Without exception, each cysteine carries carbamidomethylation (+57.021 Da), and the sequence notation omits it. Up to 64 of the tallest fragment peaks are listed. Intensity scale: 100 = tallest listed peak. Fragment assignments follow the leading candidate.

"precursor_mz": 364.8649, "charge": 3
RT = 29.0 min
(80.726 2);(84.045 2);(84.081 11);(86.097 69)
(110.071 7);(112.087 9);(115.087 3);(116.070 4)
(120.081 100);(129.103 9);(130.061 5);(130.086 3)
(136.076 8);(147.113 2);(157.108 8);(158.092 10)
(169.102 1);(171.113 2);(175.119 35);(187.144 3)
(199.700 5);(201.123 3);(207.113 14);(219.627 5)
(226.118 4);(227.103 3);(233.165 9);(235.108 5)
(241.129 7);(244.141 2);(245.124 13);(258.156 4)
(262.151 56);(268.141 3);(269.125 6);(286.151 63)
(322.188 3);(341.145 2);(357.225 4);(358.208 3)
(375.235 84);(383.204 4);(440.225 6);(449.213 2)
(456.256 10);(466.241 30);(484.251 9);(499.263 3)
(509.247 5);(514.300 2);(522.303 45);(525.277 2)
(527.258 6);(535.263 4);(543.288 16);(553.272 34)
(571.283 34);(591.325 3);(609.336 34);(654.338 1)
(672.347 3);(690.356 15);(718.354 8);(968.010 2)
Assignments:
ion	m/z
y1	175.119
y2	262.151
y3	375.235
y4	522.303
y5	609.336
b2	286.151
b3	383.204
b4	484.251
b5	571.283
b6	718.354
y1-H2O	157.108
y1-NH3	158.092
y2-H2O	244.141
y2-NH3	245.124
y3-H2O	357.225
y3-NH3	358.208
y5-H2O	591.325
b2-H2O	268.141
b2-NH3	269.125
b4-H2O	466.241
b5-H2O	553.272
a2	258.156
a4	456.256
a5	543.288
a6	690.356
int IS	201.123
int SF-CO	207.113
int EP	227.103
int SF	235.108
imm(E-H2O)	84.045
imm(L/I)	86.097
imm(R-NH3)	112.087
imm(F)	120.081
Match: REPTSFISR
Match probability: 99%
Modifications: none | Chemical formula: C47H77N15O15 | Calculated monoisotopic mass: 1091.5724 Da | Precursor mass error: +0.5 ppm | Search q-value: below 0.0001 | Order not fixed by the main ion series: R1-E2

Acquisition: Material from Schistosoma mansoni was analysed. Recorded for this sample: material: esophageal fragment; time: adult, 45 days after mouse infection. Protein digestion was performed with trypsin.